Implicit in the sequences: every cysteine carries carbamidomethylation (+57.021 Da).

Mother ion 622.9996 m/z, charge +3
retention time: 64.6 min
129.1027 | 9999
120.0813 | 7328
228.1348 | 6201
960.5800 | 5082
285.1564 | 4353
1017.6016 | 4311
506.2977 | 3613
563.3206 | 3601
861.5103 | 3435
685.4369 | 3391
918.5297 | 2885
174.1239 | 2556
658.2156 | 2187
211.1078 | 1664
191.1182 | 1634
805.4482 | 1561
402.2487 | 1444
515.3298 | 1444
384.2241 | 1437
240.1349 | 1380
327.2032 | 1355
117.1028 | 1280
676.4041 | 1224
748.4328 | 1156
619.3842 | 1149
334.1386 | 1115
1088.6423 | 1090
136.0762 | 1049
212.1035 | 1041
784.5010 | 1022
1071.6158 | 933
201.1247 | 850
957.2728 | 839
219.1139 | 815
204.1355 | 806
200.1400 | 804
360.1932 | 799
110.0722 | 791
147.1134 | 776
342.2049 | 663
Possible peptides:
1) LCGHELANSTVGILGLGR [0.60]
Measured neutral mass: 1865.977 Da
Ions assigned: 110.0722 [immonium H], 402.2487 [y4], 515.3298 [y5], 685.4369 [y7], 784.5010 [y8]

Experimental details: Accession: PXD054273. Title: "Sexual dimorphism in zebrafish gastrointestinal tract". organism=Danio rerio. Sample details: material: gastrointestinal tract. Protein digestion was performed with trypsin. The measurements used Q Exactive HF as the mass spectrometer and HCD for fragmentation.